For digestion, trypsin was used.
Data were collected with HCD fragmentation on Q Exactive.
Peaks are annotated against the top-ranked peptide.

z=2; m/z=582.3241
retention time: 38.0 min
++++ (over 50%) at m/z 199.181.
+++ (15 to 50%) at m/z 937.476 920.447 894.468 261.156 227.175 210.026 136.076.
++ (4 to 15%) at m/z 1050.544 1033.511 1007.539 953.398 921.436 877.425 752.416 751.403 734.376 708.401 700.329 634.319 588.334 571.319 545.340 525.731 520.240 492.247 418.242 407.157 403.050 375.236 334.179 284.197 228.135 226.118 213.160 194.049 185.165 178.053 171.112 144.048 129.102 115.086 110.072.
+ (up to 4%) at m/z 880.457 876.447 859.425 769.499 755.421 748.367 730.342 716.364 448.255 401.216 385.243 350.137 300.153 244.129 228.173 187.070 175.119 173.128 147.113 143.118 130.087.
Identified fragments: 147.11 (y1 +K), 261.16 (y2 +N), 418.24 (y3 +R[Deamidated]), 751.40 (y6 +YGL), 880.46 (y7 +E), 937.48 (y8 +G), 227.18 (b2 +II), 284.20 (b3 +G), 129.10 (y1-H2O), 130.09 (y1-NH3), 244.13 (y2-NH3), 401.22 (y3-NH3), 571.32 (y5-NH3), 920.45 (y8-NH3), 199.18 (a2), 143.12 (IG-CO internal), 171.11 (IG internal), 187.07 (GE internal), 300.15 (IGE internal), 334.18 (YGL internal), 350.14 (GEY internal), 407.16 (GEYG internal), 136.08 (Imm-Y)
Top candidate: IIGEYGLR[Deamidated]NK (prob. 65%); else LIGEYGLR[Deamidated]NK (prob. 25%)
The sequence fits with Ile and with Leu.